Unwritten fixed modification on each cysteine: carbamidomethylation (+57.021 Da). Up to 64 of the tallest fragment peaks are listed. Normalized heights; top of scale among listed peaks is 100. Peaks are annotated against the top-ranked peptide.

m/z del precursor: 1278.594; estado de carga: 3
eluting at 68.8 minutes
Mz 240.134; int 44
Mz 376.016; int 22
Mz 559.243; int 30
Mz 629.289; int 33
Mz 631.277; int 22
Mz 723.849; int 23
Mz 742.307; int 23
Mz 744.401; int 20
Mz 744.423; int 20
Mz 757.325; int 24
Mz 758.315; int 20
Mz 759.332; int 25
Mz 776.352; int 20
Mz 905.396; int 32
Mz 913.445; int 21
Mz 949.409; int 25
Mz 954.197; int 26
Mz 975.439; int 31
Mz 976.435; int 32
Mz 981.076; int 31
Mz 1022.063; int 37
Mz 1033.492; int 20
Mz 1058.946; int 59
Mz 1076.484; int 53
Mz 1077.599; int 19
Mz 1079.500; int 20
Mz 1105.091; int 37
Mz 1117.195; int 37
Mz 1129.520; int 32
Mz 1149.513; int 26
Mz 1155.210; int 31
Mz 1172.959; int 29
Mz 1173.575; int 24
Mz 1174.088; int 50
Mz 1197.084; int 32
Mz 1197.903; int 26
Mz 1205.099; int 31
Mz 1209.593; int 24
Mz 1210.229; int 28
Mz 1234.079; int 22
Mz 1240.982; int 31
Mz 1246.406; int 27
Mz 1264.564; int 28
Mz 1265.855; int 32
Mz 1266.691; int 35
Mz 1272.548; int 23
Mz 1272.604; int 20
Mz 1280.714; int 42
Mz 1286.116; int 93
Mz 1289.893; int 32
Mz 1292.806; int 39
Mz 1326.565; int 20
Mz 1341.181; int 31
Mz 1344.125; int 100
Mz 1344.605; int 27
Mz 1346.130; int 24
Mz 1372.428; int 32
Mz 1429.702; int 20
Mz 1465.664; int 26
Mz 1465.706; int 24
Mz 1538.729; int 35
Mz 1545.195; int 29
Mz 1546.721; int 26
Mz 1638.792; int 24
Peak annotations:
1286.116	y22++
1076.484	b10
1538.729	y27++
976.435	b9 iso1
1129.520	b11-H2O
975.439	b9
1545.195	b28++
757.325	b7
723.849	y12++
744.401	y6
1272.604	p-NH3+++
1033.492	y9
Proposed peptide: EIEDAAQFATADPEPPLEELGYHIYSSDPPFEVR selected as M+1
Confidence: very low
Also possible: -

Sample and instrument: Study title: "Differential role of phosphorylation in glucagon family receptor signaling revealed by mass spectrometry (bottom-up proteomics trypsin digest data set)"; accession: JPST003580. Sampled organism(s): Homo sapiens. The sample: strain: FreeStyle 293-F; material: cells; treatment: glucagon (1-29); dose: 1 µM; time: 10 min. enzyme=trypsin.